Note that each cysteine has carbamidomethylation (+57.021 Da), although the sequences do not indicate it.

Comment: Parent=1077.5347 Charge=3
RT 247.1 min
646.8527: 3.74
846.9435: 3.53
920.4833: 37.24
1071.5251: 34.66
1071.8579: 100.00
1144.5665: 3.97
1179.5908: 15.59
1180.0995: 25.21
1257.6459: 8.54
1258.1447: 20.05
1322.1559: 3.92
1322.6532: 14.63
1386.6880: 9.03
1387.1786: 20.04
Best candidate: QMAKEEGVANAFDFPGFVPAYIRPLFCR, 90%
Elemental formula: C149H220N38O39S2 | Bond coverage: 7 of 27 | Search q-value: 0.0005 | Species: Pseudomonas putida | Residues the ladder does not order: Q1-K4, G7-V8, A9-D13, P15-V18, P19-R28
Labelled peaks: y10(2+) (646.85), y14(2+) (846.94), y15(2+) +F (920.48), y20(2+) (1179.59), y22(2+) +GV (1257.65), y23(2+) +E (1322.16), y24(2+) +E (1386.69), precursor-H2O(3+) (1071.53), precursor-NH3(3+) (1071.86), y20(2+) isotope (1180.10), y22(2+) isotope (1258.14), y24(2+) isotope (1387.18)

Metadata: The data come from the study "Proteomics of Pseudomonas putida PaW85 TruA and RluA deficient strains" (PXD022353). The sample was taken from Pseudomonas putida KT2440. The sample: strain: PaW85 (KT2440 isogenic); material: whole cells; genotype: truA deletion; medium: M9 glucose + casamino acids; time: mid-log phase. Enzymatic digestion was performed using trypsin. The peptides were measured on LTQ Orbitrap XL.